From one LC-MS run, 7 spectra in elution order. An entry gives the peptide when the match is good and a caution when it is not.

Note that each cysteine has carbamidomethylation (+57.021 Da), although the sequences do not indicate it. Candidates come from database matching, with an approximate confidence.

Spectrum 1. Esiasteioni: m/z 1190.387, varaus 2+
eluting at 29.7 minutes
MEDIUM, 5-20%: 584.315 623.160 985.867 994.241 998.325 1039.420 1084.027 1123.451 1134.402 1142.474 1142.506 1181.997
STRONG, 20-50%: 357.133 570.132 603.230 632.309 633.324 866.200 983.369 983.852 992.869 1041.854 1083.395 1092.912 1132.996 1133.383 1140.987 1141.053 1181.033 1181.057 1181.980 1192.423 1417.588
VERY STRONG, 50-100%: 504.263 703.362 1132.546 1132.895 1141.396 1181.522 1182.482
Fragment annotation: 504.263 [y4] | 703.362 [y6] | 994.241 [b9] | 1417.588 [y12-H3PO4] | 357.133 [b4-H3PO4] | 1141.396 [precursor-H3PO4 2+]
Matches:
#1 AESS[Phospho]DS[Phospho]GAES[Phospho]EEEEAQEEVK - 35%
#2 AES[Phospho]SDS[Phospho]GAES[Phospho]EEEEAQEEVK - 30%
#3 AES[Phospho]S[Phospho]DSGAES[Phospho]EEEEAQEEVK - 15%
Positional isomers that this scan does not fully resolve.

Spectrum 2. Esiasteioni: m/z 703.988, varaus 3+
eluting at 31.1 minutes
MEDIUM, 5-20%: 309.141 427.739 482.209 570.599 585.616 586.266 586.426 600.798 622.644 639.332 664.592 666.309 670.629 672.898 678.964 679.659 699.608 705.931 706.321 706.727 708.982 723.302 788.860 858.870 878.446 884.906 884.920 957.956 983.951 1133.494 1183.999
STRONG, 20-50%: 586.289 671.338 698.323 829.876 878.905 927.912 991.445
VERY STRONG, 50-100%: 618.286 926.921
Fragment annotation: 829.876 [y13 2+] | 926.921 [y15 2+] | 618.286 [y15 3+] | 991.445 [y16 2+] | 671.338 [precursor-H3PO4 3+] | 698.323 [precursor-NH3 3+]
Matches:
#1 KEPPTIRPNSPY[Phospho]DLCSR - 25%
#2 FHGLEMCVDARTFGNEAR - 10%
#3 KEPPTIRPNS[Phospho]PYDLCSR - 5%

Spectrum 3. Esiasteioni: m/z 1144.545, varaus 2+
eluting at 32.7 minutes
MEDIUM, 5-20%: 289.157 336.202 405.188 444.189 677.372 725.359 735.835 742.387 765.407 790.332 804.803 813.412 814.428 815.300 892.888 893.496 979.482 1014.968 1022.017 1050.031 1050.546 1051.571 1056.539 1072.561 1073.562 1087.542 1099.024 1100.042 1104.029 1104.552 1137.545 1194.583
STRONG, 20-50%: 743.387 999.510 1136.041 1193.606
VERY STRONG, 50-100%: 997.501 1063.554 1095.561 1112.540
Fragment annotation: 289.157 [y2] | 742.387 [y6] | 813.412 [y7] | 997.501 [y9] | 725.359 [y6-NH3] | 979.482 [y9-H2O] | 1137.545 [y11-H3PO4] | 735.835 [y13-H2O 2+] | 1193.606 [b12-H3PO4] | 1095.561 [precursor-H3PO4 2+] | 1112.540 [precursor-CH4SO 2+] | 1136.041 [precursor-NH3 2+]
Matches:
#1 M[Oxidation]QAVASPVRPAS[Phospho]PSAPLQDNR - 85%
#2 M[Oxidation]QAVAS[Phospho]PVRPASPSAPLQDNR - 5%
Positional isomers that this scan does not fully resolve.
Formula: C92H155N30O34PS | Monoisotopic mass: 2287.0780 Da | Bond coverage: 4 of 20 | Protein: Filamin A-interacting protein 1-like (FILIP1L, Q4L180) | Taxon: Homo sapiens

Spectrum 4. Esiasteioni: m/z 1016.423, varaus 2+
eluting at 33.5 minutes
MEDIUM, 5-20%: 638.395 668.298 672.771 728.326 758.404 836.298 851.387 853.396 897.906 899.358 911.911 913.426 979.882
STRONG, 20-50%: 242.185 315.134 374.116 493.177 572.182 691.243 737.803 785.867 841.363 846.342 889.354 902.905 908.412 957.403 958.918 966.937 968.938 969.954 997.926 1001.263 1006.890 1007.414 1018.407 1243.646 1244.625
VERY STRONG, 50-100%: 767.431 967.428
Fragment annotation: 493.177 [y4] | 638.395 [b6] | 767.431 [b7] | 691.243 [y6-H2O] | 785.867 [b14-H3PO4 2+] | 967.428 [precursor-H3PO4 2+] | 1007.414 [precursor-H2O 2+]
Matches:
#1 LLKPGEEPS[Phospho]EYTDEEDT - 55%
#2 LLKPGEEPSEYT[Phospho]DEEDT - 10%
#3 LLKPGEEPSEY[Phospho]TDEEDT - 5%
Positional isomers that this scan does not fully resolve.

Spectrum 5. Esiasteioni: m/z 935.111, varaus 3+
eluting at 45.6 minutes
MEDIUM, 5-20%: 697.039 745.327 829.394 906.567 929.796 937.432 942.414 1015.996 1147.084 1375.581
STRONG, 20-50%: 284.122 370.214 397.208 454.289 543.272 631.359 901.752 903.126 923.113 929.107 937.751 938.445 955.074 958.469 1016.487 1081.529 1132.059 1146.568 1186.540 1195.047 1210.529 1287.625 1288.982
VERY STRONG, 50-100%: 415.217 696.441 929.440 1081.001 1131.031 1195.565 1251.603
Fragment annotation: 696.441 [y6] | 906.567 [y8] | 631.359 [y11 2+] | 958.469 [y17 2+] | 1015.996 [y18 2+] | 1131.031 [y20 2+] | 1195.047 [y21 2+] | 1251.603 [y22 2+] | 415.217 [b4] | 543.272 [b5] | 1186.540 [y21-NH3 2+] | 284.122 [b3-H2O] | 397.208 [b4-H2O] | 929.107 [precursor-H2O 3+] | 929.440 [precursor-NH3 3+]
Matches:
#1 ETAIQTEDSAISES[Phospho]PEEPLPNLKPK - 60%
#2 ETAIQTEDSAIS[Phospho]ESPEEPLPNLKPK - 20%
Positional isomers that this scan does not fully resolve.
Protein: Cordon-bleu protein-like 1 (COBLL1, Q53SF7) | Taxon: Homo sapiens

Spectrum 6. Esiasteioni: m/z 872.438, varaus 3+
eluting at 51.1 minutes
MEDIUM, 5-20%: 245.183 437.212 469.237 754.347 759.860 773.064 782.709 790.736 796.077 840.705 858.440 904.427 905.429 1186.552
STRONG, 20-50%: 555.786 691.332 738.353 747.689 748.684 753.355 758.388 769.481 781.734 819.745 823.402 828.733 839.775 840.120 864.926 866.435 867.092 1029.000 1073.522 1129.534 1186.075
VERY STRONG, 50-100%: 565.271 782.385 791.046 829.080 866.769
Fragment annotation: 245.183 [y2] | 769.481 [y7] | 864.926 [y16 2+] | 437.212 [b4] | 565.271 [b5] | 759.860 [b14 2+] | 1029.000 [b19 2+] | 1129.534 [b21 2+] | 1186.075 [b22 2+] | 555.786 [b11-H3PO4 2+] | 839.775 [precursor-H3PO4 3+] | 866.435 [precursor-H2O 3+] | 866.769 [precursor-NH3 3+]
Matches:
#1 TPTHQPPKPGS[Phospho]PGRPACPLSNLLL - 90%
Formula: C112H184N33O35PS | Monoisotopic mass: 2614.3091 Da | Bond coverage: 8 of 23 | Protein: Coiled-coil domain-containing protein 97 (CCDC97, Q96F63) | Taxon: Homo sapiens

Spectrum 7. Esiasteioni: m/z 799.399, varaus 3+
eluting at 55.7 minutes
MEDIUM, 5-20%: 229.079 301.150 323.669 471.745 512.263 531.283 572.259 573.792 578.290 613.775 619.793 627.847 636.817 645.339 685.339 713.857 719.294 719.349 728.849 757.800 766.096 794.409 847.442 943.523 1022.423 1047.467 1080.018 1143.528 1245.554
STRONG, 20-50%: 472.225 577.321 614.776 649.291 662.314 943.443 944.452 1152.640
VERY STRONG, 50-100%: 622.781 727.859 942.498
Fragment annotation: 645.339 [y5] | 942.498 [y8] | 1152.640 [y10] | 943.443 [b8] | 472.225 [b8 2+] | 1143.528 [b10] | 572.259 [b10 2+] | 622.781 [b11 2+] | 727.859 [b13 2+] | 573.792 [b11-H3PO4 2+] | 613.775 [b11-H2O 2+] | 662.314 [b12-H2O 2+] | 719.349 [b13-NH3 2+]
Matches:
#1 SRPS[Phospho]PQPLAETPIPSLPEFPR - 40%
#2 S[Phospho]RPSPQPLAETPIPSLPEFPR - 10%
Positional isomers that this scan does not fully resolve.

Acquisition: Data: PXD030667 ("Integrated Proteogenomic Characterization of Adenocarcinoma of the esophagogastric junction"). Species of origin: Homo sapiens. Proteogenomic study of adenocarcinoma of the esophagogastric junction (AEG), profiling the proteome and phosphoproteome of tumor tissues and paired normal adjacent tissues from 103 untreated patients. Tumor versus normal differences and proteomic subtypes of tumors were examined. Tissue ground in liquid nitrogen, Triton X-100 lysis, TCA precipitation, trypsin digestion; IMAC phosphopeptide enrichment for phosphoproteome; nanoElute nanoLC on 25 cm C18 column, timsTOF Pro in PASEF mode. Protease for the digest: trypsin.